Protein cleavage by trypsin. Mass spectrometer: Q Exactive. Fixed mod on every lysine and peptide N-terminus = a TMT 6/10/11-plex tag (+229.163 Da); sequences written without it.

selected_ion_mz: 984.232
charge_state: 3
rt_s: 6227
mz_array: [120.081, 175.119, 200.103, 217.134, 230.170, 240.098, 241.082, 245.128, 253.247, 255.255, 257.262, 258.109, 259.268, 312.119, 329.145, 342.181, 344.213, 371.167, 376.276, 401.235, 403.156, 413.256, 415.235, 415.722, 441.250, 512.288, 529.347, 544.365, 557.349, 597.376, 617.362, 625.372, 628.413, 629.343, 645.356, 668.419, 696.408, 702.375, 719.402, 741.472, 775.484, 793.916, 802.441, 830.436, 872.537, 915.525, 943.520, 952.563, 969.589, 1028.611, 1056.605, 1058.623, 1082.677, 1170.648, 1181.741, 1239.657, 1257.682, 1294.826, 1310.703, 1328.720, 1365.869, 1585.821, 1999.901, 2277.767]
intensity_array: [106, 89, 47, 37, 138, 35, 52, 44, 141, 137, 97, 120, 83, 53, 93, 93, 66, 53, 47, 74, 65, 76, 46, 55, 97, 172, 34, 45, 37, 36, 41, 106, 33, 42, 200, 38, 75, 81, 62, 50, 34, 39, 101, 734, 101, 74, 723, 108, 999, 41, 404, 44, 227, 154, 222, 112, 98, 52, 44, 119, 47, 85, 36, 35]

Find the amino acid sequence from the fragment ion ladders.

The precursor at m/z 984.232, charge 3+, has a neutral mass of 2949.674 Da.

y-ion series, C-terminus onward, starting at 19.018 (water plus a proton):
y1 175.119: +156.101 = R
y ion 529.347: +354.228 = an unread stretch
y ion 628.413: +99.066 = V
y ion 775.484: +147.071 = F
y ion 872.537: +97.053 = P
y ion 969.589: +97.052 = P
y ion 1082.677: +113.088 = L/I
y ion 1181.741: +99.064 = V
y ion 1294.826: +113.085 = L/I
y ion 1365.869: +71.043 = A
Remainder from the last y ion to MH+: 1584.81 = an unread stretch

b ions in order from the N-terminus, measured from a proton (1.007):
b1 344.213: +343.206 = N with the terminal +229.16
b2 401.235: +57.022 = G
b4 645.356: +244.121 = possibly F + P, or L/I + M (order not shown)
b5 702.375: +57.019 = G
b6 830.436: +128.061 = Q
b7 943.520: +113.084 = L/I
b8 1056.605: +113.085 = L/I
b9 1170.648: +114.043 = N
b10 1257.682: +87.034 = S
b11 1328.720: +71.038 = A
b13 1585.821: +257.101 = possibly A + W, or E + Q (order not shown)

Reading, N- to C-terminus: NG[244.121 Da]GQLLNSA[257.101 Da]ALVLPPFV[354.228 Da]R (unresolved stretches are given as masses). Read L as L or I.

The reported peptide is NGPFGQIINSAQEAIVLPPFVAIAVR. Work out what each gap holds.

The gap of 244.121 is PF, calculated 244.121.
The gap of 257.101 is QE, calculated 257.101.
The gap of 354.228 is AIAV, calculated 354.227.
The peptide's calculated mass is 2949.664 Da.

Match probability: 0.99
Fragment ions: {"y9": 969.589, "b6": 830.436, "b7": 943.520, "b8": 1056.605, "y10": 1082.677, "y11": 1181.741, "b4": 645.356, "PPFVA internal": 512.288, "b9": 1170.648, "intact tag": 230.170, "QE internal": 258.109, "b11": 1328.720, "y9-NH3": 952.563, "imm. F": 120.081, "PPFVAI internal": 625.372, "a6": 802.441, "y8": 872.537, "b10": 1257.682, "PPFV internal": 441.250, "AQE internal": 329.145, "PPF internal": 342.181, "y1": 175.119, "b13": 1585.821, "b5": 702.375, "b2": 401.235, "a7": 915.525, "b1": 344.213, "y12": 1294.826, "y13": 1365.869, "AQ internal": 200.103, "PFVA internal": 415.235, "PF internal": 245.128, "b11-H2O": 1310.703, "a8": 1028.611, "a4": 617.362, "PF-CO internal": 217.134, "QE-H2O internal": 240.098, "y7": 775.484, "y5": 529.347, "y6": 628.413}